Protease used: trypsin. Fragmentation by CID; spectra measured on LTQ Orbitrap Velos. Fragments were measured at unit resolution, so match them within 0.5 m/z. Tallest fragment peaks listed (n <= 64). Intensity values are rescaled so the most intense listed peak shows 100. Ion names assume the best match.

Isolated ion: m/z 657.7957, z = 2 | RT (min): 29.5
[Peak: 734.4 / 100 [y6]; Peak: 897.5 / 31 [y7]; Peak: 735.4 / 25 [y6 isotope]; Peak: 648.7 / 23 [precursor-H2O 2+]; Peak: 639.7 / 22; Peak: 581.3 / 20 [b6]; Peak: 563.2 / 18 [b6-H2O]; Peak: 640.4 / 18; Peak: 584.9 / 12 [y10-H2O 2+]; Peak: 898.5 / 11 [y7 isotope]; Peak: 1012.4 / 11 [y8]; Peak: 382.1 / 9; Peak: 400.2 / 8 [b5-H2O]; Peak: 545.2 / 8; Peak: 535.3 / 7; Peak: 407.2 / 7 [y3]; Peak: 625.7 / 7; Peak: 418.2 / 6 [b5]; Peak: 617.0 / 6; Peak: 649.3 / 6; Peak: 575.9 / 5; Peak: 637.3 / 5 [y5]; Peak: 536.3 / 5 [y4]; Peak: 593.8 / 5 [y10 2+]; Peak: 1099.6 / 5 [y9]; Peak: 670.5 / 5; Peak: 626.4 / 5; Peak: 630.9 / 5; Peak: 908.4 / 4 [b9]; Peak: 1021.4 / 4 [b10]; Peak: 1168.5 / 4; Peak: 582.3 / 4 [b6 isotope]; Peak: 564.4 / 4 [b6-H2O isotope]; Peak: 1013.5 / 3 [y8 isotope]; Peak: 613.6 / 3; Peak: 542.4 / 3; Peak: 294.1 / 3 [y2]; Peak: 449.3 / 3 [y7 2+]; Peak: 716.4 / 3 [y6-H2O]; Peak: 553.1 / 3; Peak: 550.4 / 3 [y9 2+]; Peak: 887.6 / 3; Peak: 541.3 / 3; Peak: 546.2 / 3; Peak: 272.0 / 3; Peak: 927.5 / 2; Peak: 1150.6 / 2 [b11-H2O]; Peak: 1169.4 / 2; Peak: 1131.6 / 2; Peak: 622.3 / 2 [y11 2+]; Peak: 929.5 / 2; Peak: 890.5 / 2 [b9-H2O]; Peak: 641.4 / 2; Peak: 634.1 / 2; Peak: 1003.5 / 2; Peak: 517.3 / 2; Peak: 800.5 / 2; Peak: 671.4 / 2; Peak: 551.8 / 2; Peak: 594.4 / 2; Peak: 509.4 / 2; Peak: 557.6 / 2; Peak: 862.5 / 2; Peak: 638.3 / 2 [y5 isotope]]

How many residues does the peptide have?
12 amino acid residues.

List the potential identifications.
AGSSDYPTEIM[Oxidation]K
Conf.: firm, 99%

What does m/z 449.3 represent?
m/z 449.3 is assigned as y7 2+, that is, the last 7 residues (YPTEIMK), charge 2+.